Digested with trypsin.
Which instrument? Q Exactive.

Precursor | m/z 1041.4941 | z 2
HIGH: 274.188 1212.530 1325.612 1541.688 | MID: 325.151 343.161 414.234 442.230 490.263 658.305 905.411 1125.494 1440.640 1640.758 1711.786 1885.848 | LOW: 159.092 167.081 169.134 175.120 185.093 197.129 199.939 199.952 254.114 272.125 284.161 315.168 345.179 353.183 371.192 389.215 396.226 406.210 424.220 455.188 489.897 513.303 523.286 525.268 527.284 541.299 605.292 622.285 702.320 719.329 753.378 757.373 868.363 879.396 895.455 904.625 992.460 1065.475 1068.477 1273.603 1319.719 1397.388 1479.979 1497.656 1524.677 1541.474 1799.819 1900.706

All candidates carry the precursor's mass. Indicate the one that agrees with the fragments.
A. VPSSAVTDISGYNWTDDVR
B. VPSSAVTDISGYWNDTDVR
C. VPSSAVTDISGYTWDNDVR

Best fit: B
In terms of matched b and y ions, the counts are 20 for A, 22 for B and 19 for C.

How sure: 99%
Identified fragments: 159.092 is Imm-W; 167.081 is int(PS-H2O); 169.134 is a2; 175.120 is y1; 185.093 is int(PS); 197.129 is b2; 254.114 is int(PSS-H2O); 272.125 is int(PSS); 274.188 is y2; 284.161 is b3; 343.161 is int(PSSA); 345.179 is int(SSAV); 353.183 is b4-H2O; 371.192 is b4; 389.215 is y3; 414.234 is a5; 424.220 is b5-H2O; 442.230 is b5; 490.263 is y4; 513.303 is a6; 523.286 is b6-H2O; 541.299 is b6; 605.292 is y5; 719.329 is y6; 757.373 is b8; 905.411 is y7; 1068.477 is y8; 1125.494 is y9; 1212.530 is y10; 1325.612 is y11; 1440.640 is y12; 1541.688 is y13; 1640.758 is y14; 1711.786 is y15; 1885.848 is y17